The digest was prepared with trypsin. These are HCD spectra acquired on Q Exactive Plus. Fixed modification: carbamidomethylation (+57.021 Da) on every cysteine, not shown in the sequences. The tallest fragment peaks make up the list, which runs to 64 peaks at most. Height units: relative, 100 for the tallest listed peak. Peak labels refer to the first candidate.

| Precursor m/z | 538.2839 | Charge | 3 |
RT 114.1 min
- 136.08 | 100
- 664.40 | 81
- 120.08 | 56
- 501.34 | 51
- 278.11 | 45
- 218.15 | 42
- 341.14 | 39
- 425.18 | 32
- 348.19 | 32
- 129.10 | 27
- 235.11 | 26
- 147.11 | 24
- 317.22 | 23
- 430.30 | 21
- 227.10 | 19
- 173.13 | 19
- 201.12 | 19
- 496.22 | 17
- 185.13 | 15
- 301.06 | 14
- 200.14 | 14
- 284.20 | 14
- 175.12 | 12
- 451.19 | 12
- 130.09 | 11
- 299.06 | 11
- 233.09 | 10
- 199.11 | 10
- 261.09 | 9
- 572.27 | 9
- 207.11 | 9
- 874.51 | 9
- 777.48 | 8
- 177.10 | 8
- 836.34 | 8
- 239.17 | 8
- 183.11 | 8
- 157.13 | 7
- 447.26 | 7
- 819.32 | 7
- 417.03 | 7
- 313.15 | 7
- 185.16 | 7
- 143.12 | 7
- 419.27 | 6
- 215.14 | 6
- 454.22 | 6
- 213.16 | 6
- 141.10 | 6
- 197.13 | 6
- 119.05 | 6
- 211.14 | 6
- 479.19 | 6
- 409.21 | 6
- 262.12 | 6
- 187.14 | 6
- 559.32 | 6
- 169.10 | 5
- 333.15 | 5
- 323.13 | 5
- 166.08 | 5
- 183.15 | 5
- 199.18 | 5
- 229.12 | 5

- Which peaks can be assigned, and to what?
  * 147.11 = y1 +K
* 218.15 = y2 +A
* 317.22 = y3 +V
* 430.30 = y4 +L
* 501.34 = y5 +A
* 664.40 = y6 +Y
* 777.48 = y7 +I
* 278.11 = b2 +YN
* 425.18 = b3 +F
* 496.22 = b4 +A
* 129.10 = y1-18
* 130.09 = y1-17
* 200.14 = y2-18
* 201.12 = y2-17
* 261.09 = b2-17
* 479.19 = b4-17
* 819.32 = b7-17
* 141.10 = int. AP-28
* 157.13 = int. AL-28
* 169.10 = int. AP
* 185.13 = int. AL
* 185.16 = int. LV-28
* 199.11 = int. PE-28
* 207.11 = int. YA-28
* 213.16 = int. LV
* 227.10 = int. PE
* 235.11 = int. YA
* 262.12 = int. NF
* 284.20 = int. ALV
* 323.13 = int. PEN-18
* 333.15 = int. NFA
* 341.14 = int. PEN
* 348.19 = int. IYA
* 447.26 = int. YALV
* 454.22 = int. PENI
* 120.08 = immonium F
* 136.08 = immonium Y

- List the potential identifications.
  YNFAPENIYALVAK
Match confidence: 0.99

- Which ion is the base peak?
  Peak m/z 136.08 -> immonium Y: the immonium ion of tyrosine.

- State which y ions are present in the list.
  y1, y2, y3, y4, y5, y6 and y7.

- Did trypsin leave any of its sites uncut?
  No.

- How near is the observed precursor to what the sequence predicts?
  A theoretical m/z of 538.2838 puts the error at +0.1 ppm.